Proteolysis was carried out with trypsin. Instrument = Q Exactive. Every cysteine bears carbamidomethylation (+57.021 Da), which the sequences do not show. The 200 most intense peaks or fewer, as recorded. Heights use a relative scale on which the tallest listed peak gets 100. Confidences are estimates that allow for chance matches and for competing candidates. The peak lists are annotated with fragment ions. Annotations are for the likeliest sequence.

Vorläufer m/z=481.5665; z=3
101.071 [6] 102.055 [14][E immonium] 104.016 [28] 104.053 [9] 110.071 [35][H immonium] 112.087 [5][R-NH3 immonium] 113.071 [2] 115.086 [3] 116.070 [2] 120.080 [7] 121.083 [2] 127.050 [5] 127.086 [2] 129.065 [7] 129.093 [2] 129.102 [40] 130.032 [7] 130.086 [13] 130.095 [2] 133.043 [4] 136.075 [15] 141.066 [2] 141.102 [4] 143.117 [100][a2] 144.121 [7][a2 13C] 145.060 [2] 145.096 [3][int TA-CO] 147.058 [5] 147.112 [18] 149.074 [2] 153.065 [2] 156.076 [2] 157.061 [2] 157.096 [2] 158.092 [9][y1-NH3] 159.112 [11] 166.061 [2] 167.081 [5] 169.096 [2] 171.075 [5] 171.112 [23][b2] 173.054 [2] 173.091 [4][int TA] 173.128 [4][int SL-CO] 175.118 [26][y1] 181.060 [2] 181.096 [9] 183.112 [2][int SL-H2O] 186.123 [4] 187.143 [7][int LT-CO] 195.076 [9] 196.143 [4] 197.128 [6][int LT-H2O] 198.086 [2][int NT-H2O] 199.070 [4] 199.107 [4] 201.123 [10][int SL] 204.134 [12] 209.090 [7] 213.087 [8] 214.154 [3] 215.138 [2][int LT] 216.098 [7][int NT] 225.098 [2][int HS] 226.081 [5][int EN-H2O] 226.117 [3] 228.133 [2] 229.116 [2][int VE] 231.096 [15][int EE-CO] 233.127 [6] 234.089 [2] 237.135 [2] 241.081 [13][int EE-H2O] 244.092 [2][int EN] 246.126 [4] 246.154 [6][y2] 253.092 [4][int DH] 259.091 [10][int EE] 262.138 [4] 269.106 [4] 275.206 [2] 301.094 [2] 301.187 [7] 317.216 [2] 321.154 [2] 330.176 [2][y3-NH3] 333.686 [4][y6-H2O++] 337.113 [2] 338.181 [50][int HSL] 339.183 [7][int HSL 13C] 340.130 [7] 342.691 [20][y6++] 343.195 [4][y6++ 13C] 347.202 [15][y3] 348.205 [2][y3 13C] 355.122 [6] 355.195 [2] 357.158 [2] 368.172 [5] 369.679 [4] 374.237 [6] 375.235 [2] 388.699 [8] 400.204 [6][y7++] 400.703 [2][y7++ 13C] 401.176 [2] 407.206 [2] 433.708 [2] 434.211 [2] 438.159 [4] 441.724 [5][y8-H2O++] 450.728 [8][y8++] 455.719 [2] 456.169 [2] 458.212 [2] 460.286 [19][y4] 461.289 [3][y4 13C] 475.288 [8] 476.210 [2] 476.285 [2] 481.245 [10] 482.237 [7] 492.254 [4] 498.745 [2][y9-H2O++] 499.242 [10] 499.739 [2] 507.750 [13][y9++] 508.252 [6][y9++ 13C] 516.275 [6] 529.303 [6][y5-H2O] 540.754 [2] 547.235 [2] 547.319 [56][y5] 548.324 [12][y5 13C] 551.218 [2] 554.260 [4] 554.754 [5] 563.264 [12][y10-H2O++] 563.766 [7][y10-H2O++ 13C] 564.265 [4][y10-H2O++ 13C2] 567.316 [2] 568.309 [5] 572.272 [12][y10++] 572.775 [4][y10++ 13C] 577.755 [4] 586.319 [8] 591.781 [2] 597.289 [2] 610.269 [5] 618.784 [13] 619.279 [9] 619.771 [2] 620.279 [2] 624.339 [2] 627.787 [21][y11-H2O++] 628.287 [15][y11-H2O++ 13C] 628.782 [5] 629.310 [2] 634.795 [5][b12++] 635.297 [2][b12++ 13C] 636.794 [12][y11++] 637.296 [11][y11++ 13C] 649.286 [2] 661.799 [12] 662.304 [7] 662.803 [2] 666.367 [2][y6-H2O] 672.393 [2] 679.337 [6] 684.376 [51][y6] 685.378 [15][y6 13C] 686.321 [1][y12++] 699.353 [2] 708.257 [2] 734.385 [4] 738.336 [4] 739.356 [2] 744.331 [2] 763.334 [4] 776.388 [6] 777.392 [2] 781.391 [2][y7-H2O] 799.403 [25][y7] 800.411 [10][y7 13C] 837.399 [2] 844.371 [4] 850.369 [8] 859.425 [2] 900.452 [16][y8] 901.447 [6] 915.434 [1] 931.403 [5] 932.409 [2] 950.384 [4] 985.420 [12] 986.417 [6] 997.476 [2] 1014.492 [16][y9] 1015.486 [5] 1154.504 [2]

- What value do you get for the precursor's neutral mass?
  It is 1441.678 Da, since (m/z − 1.00728) × 3 gives that value.

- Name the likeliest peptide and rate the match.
  AVEENTDHSLTAR 99%

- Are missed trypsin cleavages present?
  None.

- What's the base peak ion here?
  m/z 143.117 = a2; the first 2 residues (AV), charge 1+, minus CO.

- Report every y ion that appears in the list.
  y1, y2, y3, y4, y5, y6, y7, y8, y9, y10, y11 and y12.